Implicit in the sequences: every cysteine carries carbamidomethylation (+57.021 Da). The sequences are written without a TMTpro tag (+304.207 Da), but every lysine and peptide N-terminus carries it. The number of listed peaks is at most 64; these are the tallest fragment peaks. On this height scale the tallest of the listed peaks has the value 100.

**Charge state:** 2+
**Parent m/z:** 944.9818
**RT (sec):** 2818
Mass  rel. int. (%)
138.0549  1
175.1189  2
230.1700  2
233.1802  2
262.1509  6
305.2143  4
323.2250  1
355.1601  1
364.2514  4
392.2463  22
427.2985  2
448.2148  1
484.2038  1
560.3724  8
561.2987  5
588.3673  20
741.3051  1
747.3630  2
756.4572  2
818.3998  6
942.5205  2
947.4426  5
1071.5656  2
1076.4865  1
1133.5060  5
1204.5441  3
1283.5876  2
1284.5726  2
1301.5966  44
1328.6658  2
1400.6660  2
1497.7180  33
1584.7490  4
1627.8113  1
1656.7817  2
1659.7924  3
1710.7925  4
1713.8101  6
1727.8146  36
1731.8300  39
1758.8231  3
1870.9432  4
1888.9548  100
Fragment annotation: 175.1189 y1, 262.1509 y2, 448.2148 y4, 561.2987 y5, 747.3630 y7, 818.3998 y8, 947.4426 y9, 1076.4865 y10, 1133.5060 y11, 1204.5441 y12, 1301.5966 y13, 1400.6660 y14, 1497.7180 y15, 392.2463 b1, 588.3673 b3, 756.4572 b5, 942.5205 b7, 1071.5656 b8, 1328.6658 b11, 1627.8113 b14, 1283.5876 y13-H2O, 1284.5726 y13-NH3, 364.2514 a1, 560.3724 a3, 1888.9548 precursor, 355.1601 internal-PAGE, 484.2038 internal-PAGEE, 305.2143 cleaved tag
Likeliest peptide: SPVPAGEEAGELGESR (confidence 0.99)
From protein: VPS39 subunit of HOPS complex (Vps39, A0A0G2KA50)
Protein positions: 644-659
Species: Rattus norvegicus
Observed mass: 1887.949 Da

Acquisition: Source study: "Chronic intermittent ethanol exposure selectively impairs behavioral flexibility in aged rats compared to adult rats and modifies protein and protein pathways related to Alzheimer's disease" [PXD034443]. Sample source (organism): Rattus norvegicus. Sample details: material: hippocampus; time: aged (70 weeks old at start); tmt mix: ethanol gavage and water gavage rats; fraction: 7. Digestion: trypsin. Tandem mass spectra were obtained on Q Exactive HF.